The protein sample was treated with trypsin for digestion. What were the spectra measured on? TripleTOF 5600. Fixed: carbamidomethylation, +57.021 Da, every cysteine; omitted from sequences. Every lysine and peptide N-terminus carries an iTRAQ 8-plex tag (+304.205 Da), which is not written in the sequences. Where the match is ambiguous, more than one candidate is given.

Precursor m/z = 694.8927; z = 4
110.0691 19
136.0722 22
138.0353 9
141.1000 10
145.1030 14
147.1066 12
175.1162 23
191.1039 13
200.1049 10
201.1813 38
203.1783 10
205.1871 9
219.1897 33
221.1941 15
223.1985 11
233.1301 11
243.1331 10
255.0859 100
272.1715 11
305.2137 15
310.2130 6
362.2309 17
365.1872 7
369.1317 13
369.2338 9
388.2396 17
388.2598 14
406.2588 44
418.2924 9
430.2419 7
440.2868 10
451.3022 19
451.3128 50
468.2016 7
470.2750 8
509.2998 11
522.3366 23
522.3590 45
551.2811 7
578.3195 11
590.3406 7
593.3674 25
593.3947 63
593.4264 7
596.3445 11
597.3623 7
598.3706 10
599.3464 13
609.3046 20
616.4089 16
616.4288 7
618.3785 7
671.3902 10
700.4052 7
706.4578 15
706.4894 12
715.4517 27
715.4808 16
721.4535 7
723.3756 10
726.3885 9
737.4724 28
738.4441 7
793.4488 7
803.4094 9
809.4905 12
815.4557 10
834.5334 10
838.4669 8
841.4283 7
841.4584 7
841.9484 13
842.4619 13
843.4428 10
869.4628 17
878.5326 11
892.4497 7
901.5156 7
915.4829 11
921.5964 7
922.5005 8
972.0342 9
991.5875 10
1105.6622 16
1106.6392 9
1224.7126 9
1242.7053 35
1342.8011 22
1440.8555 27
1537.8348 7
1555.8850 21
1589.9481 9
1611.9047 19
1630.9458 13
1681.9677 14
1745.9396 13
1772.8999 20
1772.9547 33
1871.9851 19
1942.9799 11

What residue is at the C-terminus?
Lysine [K].

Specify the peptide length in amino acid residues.
20 residues long.

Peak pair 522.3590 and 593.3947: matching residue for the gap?
Subtraction gives 71.0357, which matches the residue mass of alanine (A) (71.0371).

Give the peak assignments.
mz,ion
451.3128,y1 +K
522.3590,y2 +A
593.3947,y3 +A
706.4894,y4 +I
834.5334,y5 +Q
406.2588,b1 +T
616.4089,b3 +PL
715.4517,b4 +V
878.5326,b5 +Y
1105.6622,b7 +LN
1242.7053,b8 +H
671.3902,b9^2 +V
1440.8555,b10 +V
1555.8850,b11 +D
1772.9547,b13 +GC
1871.9851,b14 +V
972.0342,b15^2 +A
1224.7126,b8-H2O
310.2130,int PLV
700.4052,int PLVYLN
110.0691,H immonium
305.2137,whole tag

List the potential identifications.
{"TPLVYLNHVVDGCVAQIAAK": "99%"}